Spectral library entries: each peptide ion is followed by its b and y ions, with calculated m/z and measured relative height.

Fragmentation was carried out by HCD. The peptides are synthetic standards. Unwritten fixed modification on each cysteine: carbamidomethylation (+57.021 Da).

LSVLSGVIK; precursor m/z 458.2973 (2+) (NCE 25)
MZ=147.113 y=232 assignment=y1
MZ=201.123 y=745 assignment=b2
MZ=260.197 y=61 assignment=y2
MZ=300.192 y=106 assignment=b3
MZ=358.239 y=119 assignment=y7^2+
MZ=401.755 y=87 assignment=y8^2+
MZ=416.287 y=92 assignment=y4
MZ=503.319 y=511 assignment=y5
MZ=616.403 y=948 assignment=y6
MZ=715.471 y=999 assignment=y7
MZ=802.503 y=969 assignment=y8

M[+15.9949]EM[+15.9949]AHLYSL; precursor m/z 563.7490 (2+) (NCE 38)
MZ=110.071 y=380 assignment=H immonium
MZ=132.102 y=774 assignment=y1
MZ=219.134 y=999 assignment=y2
MZ=277.085 y=200 assignment=b2
MZ=316.612 y=406 assignment=b5^2+
MZ=373.154 y=87 assignment=b6^2+
MZ=382.197 y=53 assignment=y3
MZ=424.121 y=238 assignment=b3
MZ=495.158 y=364 assignment=b4
MZ=632.217 y=936 assignment=b5
MZ=703.377 y=36 assignment=y6
MZ=745.301 y=202 assignment=b6
MZ=850.413 y=31 assignment=y7
MZ=908.364 y=33 assignment=b7

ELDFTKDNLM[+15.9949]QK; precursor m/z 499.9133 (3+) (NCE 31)
MZ=147.113 y=163 assignment=y1
MZ=243.134 y=82 assignment=b2
MZ=268.149 y=28 assignment=y4^2+
MZ=275.171 y=120 assignment=y2
MZ=358.161 y=18 assignment=b3
MZ=382.684 y=5 assignment=y6^2+
MZ=422.207 y=322 assignment=y3
MZ=446.731 y=387 assignment=y7^2+
MZ=482.225 y=12 assignment=b8^2+
MZ=497.255 y=999 assignment=y8^2+
MZ=535.291 y=120 assignment=y4
MZ=570.790 y=566 assignment=y9^2+
MZ=628.303 y=891 assignment=y10^2+
MZ=649.334 y=142 assignment=y5
MZ=684.845 y=54 assignment=y11^2+
MZ=764.361 y=399 assignment=y6
MZ=849.399 y=6 assignment=b7
MZ=892.456 y=120 assignment=y7
MZ=963.442 y=6 assignment=b8
MZ=993.503 y=65 assignment=y8
MZ=1076.526 y=4 assignment=b9

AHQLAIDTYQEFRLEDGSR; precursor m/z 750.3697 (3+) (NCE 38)
MZ=175.119 y=179 assignment=y1
MZ=209.103 y=999 assignment=b2
MZ=319.172 y=692 assignment=y3
MZ=337.162 y=409 assignment=b3
MZ=434.199 y=100 assignment=y4
MZ=450.246 y=66 assignment=b4
MZ=490.251 y=89 assignment=y8^2+
MZ=521.283 y=45 assignment=b5
MZ=554.773 y=13 assignment=y9^2+
MZ=563.242 y=18 assignment=y5
MZ=676.326 y=104 assignment=y6
MZ=700.334 y=19 assignment=y11^2+
MZ=750.857 y=439 assignment=y12^2+
MZ=808.371 y=98 assignment=y13^2+
MZ=864.913 y=105 assignment=y14^2+
MZ=900.432 y=254 assignment=y15^2+
MZ=956.974 y=228 assignment=y16^2+
MZ=979.496 y=13 assignment=y8
MZ=1013.505 y=68 assignment=b9
MZ=1021.003 y=135 assignment=y17^2+

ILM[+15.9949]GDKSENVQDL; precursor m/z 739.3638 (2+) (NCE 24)
MZ=132.102 y=125 assignment=y1
MZ=227.175 y=437 assignment=b2
MZ=247.129 y=516 assignment=y2
MZ=374.211 y=378 assignment=b3
MZ=375.187 y=674 assignment=y3
MZ=431.232 y=26 assignment=b4
MZ=474.256 y=92 assignment=y4
MZ=502.740 y=244 assignment=b9^2+
MZ=546.259 y=93 assignment=b5
MZ=552.274 y=414 assignment=b10^2+
MZ=588.299 y=47 assignment=y5
MZ=616.303 y=663 assignment=b11^2+
MZ=626.280 y=131 assignment=y11^2+
MZ=673.816 y=999 assignment=b12^2+
MZ=682.822 y=113 assignment=y12^2+
MZ=717.341 y=15 assignment=y6
MZ=761.386 y=45 assignment=b7
MZ=804.373 y=20 assignment=y7
MZ=890.429 y=144 assignment=b8
MZ=932.468 y=35 assignment=y8
MZ=1004.472 y=329 assignment=b9
MZ=1047.495 y=31 assignment=y9
MZ=1103.540 y=873 assignment=b10
MZ=1104.517 y=600 assignment=y10
MZ=1231.599 y=255 assignment=b11
MZ=1251.552 y=262 assignment=y11
MZ=1346.626 y=38 assignment=b12
MZ=1364.636 y=19 assignment=y12

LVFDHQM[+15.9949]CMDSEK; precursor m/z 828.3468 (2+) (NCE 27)
MZ=147.113 y=322 assignment=y1
MZ=213.160 y=339 assignment=b2
MZ=363.187 y=354 assignment=y3
MZ=591.223 y=334 assignment=y9^2+
MZ=648.736 y=508 assignment=y10^2+
MZ=722.271 y=999 assignment=y11^2+
MZ=916.321 y=264 assignment=y7
MZ=1044.380 y=372 assignment=y8

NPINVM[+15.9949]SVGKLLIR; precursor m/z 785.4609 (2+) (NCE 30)
MZ=175.119 y=376 assignment=y1
MZ=212.103 y=301 assignment=b2
MZ=288.203 y=127 assignment=y2
MZ=325.187 y=999 assignment=b3
MZ=401.287 y=146 assignment=y3
MZ=439.230 y=421 assignment=b4
MZ=514.371 y=208 assignment=y4
MZ=516.815 y=58 assignment=y9^2+
MZ=538.298 y=264 assignment=b5
MZ=566.350 y=95 assignment=y10^2+
MZ=623.371 y=282 assignment=y11^2+
MZ=642.466 y=62 assignment=y5
MZ=679.913 y=242 assignment=y12^2+
MZ=685.334 y=90 assignment=b6
MZ=699.488 y=430 assignment=y6
MZ=728.439 y=679 assignment=y13^2+
MZ=798.556 y=127 assignment=y7
MZ=871.434 y=40 assignment=b8
MZ=885.588 y=483 assignment=y8
MZ=1032.623 y=599 assignment=y9
MZ=1131.692 y=327 assignment=y10
MZ=1245.735 y=938 assignment=y11
MZ=1358.819 y=115 assignment=y12

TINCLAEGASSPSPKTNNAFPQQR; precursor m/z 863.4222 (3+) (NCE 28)
MZ=215.139 y=482 assignment=b2
MZ=329.182 y=277 assignment=b3
MZ=489.213 y=177 assignment=b4
MZ=528.289 y=498 assignment=y4
MZ=742.884 y=342 assignment=y13^2+
MZ=786.400 y=279 assignment=y14^2+
MZ=802.376 y=507 assignment=b7
MZ=829.916 y=301 assignment=y15^2+
MZ=893.945 y=739 assignment=y17^2+
MZ=958.466 y=643 assignment=y18^2+
MZ=993.985 y=999 assignment=y19^2+
MZ=1050.527 y=306 assignment=y20^2+
MZ=1075.528 y=188 assignment=y9
MZ=1130.542 y=193 assignment=y21^2+
MZ=1187.564 y=349 assignment=y22^2+

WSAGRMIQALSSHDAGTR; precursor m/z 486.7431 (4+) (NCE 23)
MZ=175.119 y=7 assignment=y1
MZ=274.119 y=72 assignment=b2
MZ=328.659 y=26 assignment=y6^2+
MZ=333.188 y=9 assignment=y3
MZ=372.175 y=22 assignment=y7^2+
MZ=381.523 y=8 assignment=y11^3+
MZ=401.705 y=12 assignment=b7^2+
MZ=404.225 y=60 assignment=y4
MZ=415.691 y=85 assignment=y8^2+
MZ=472.233 y=73 assignment=y9^2+
MZ=507.752 y=158 assignment=y10^2+
MZ=519.252 y=71 assignment=y5
MZ=533.939 y=151 assignment=y15^3+
MZ=557.618 y=727 assignment=y16^3+
MZ=558.278 y=299 assignment=b5
MZ=571.781 y=111 assignment=y11^2+
MZ=586.629 y=999 assignment=y17^3+
MZ=590.618 y=21 assignment=b17^3+
MZ=628.323 y=9 assignment=y12^2+
MZ=656.311 y=24 assignment=y6
MZ=743.343 y=10 assignment=y7
MZ=830.375 y=32 assignment=y8